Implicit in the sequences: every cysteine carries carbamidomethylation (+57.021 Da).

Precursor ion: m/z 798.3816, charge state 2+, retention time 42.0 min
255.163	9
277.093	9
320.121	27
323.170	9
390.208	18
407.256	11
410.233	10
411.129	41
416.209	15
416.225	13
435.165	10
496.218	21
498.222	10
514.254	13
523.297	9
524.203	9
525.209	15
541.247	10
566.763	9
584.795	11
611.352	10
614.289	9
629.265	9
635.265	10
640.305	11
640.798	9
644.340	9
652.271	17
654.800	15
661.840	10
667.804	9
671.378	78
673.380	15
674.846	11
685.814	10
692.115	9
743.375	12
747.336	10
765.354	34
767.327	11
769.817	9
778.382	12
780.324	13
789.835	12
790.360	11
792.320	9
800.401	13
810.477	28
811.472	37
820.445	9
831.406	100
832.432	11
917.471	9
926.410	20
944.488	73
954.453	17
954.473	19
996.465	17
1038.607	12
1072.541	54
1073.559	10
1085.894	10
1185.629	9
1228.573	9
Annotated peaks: 831.41 [y7]; 671.38 [y6]; 944.49 [y8]; 1072.54 [y9]; 411.13 [b3]; 765.35 [b6]; 390.21 [y3]; 652.27 [b5]; 416.21 [y7²⁺]; 674.85 [y11²⁺]; 747.34 [b6-H2O]; 1185.63 [y10]
Peptide: SCYLQLCPALNTR
Posterior probability: 99%
Other contenders: none in contention
Mods: only the fixed ones
Chemical formula: C67H110N20O21S2
Error: -6.8 ppm
Explained intensity: 42%
Neutral mass: 1594.749 Da

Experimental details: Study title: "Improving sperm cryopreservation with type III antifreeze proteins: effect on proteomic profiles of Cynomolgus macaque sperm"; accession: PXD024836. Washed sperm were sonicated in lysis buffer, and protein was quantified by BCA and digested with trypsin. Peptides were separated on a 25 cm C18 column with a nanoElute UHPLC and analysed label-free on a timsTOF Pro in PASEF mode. The sample: organism: Macaca fascicularis; material: sperm. Digest: trypsin. These spectra were measured on timsTOF Pro.